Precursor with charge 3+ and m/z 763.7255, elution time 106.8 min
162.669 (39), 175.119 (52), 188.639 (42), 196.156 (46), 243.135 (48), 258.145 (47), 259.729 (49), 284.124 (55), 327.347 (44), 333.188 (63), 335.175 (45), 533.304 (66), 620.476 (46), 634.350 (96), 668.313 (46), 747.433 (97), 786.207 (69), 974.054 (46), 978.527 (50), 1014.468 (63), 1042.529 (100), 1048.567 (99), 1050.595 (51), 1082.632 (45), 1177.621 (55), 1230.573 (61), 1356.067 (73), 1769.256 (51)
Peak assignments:
175.119 → y1
258.145 → SLG internal
333.188 → y3
533.304 → y5
634.350 → y6
747.433 → y7
1014.468 → b9
1048.567 → y10
Peptide: IDQLETENAVQATELTSLGTR (probable, 90%)
Mods: none
Elemental formula: C95H161N27O38
Monoisotopic mass: 2288.1496 Da
Error: +2.2 ppm
Explained intensity: 35%
Cleavages seen: 7 of 20
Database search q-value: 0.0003
Neutral mass: 2288.155 Da
Order not shown by the fragments: I1-A9, V10-Q11, A12-E14, S17-L18, G19-T20

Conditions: Organism of origin: Sparus aurata. Conditions of this sample: material: liver; trial: net handling; time: 45 days. The protease used was trypsin. Data were collected on Q Exactive.